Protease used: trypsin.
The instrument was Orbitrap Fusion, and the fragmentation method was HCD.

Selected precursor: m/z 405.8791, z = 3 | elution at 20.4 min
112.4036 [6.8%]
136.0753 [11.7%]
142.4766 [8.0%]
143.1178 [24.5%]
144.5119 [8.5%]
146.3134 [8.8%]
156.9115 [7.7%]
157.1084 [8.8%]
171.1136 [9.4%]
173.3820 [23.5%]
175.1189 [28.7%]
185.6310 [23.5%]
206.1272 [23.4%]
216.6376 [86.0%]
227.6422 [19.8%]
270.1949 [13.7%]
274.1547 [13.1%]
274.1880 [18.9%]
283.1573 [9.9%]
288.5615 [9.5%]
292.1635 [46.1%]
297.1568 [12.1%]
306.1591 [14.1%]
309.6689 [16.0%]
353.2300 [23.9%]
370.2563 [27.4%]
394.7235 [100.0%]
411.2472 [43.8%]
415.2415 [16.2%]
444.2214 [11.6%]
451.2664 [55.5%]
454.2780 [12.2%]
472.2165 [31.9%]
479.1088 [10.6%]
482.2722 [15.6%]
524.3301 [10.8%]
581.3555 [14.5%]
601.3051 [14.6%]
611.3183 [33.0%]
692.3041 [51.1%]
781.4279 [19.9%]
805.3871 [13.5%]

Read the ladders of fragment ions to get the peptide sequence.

A precursor at m/z 405.8791 with charge 3+ means a neutral mass of 1214.615 Da.

The y series goes from the C-terminus, and its starting value is water plus a proton (19.018):
y1 175.1189: +156.1011 = R
y2 274.1880: +99.0691 = V
y3 411.2472: +137.0592 = H
y4 524.3301: +113.0829 = L/I
y5 581.3555: +57.0254 = G
Gap between the last y ion and the whole peptide (MH+): 634.27 = an unread stretch

b ions in order from the N-terminus, measured from a proton (1.007):
b 472.2165: +471.2092 = an unread stretch
b 692.3041: +220.0876 = perhaps G + Y (order unknown)
b 805.3871: +113.0830 = L/I
Delta (MH+ - H2O - last b): 392.23 = an unread stretch

Joining the ladders at b 472.2165 and y 581.3555: 163.06 = Y

Combined: <471.2092>YGLHVR. These steps give only the mass of each gap. Read L as L or I.

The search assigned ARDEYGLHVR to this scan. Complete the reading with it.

Gap 471.2092 -> ARDE (471.208)
Its calculated mass is 1214.616 Da, and the precursor gives 1214.615.

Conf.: 99%
Ions assigned:
ion	m/z
b6	692.3041
y3	411.2472
b4	472.2165
y1	175.1189
y3^2+	206.1272
y2	274.1880
y5	581.3555
b7	805.3871
imm. Y	136.0753
a4	444.2214
y4	524.3301
y1-H2O	157.1084